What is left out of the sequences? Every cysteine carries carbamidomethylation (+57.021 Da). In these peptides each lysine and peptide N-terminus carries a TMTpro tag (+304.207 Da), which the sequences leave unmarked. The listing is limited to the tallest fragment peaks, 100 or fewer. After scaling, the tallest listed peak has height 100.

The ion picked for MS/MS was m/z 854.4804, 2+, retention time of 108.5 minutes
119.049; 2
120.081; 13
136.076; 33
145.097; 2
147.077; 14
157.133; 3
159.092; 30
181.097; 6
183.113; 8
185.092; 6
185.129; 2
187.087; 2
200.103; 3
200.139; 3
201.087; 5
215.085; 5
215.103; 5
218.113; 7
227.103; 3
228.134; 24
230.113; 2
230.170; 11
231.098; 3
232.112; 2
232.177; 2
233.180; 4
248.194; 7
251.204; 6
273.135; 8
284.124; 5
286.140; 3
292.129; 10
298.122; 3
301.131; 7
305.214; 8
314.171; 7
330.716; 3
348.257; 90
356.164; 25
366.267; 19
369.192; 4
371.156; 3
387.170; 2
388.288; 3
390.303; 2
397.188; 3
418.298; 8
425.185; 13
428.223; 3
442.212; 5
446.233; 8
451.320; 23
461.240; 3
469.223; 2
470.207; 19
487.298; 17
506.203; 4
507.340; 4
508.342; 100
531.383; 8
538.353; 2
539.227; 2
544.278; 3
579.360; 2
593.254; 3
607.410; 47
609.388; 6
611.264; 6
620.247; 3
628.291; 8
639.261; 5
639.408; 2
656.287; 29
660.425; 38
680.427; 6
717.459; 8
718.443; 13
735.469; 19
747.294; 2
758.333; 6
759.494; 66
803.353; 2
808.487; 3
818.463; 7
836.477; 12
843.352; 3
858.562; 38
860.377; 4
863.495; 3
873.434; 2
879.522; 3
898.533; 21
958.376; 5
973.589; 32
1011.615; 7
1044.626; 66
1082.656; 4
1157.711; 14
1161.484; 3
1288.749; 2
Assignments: 147.08 -> y1, 218.11 -> y2, 418.30 -> b1, 531.38 -> b2, 660.43 -> b3, 759.49 -> b4, 858.56 -> b5, 973.59 -> b6, 1044.63 -> b7, 1157.71 -> b8, 1288.75 -> b9, 200.10 -> y2-H2O, 201.09 -> y2-NH3, 390.30 -> a1, 286.14 -> int VDA, 314.17 -> int VVD, 305.21 -> tag ion
Best hit: IIEVVDAIMTTAQ
Probability correct: 99%
Chemical formula: C69[13C]7H131N15[15N]2O24S | Theoretical neutral mass: 1706.9449 Da | Precursor error: +0.8 ppm | Explained intensity: 28% | Bond coverage: 11 of 12 | Organism: Rattus norvegicus | Observed mass: 1706.946 Da | Termini: one end was not made by the enzyme | Stretches of unproven order: none

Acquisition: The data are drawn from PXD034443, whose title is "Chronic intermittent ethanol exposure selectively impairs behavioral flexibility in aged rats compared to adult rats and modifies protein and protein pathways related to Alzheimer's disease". The sample is from Rattus norvegicus. The sample: material: hippocampus; time: young adult (8 weeks old at start); tmt mix: ethanol gavage and water gavage rats; fraction: 12. Proteolysis was carried out with trypsin. Data acquired on Q Exactive HF.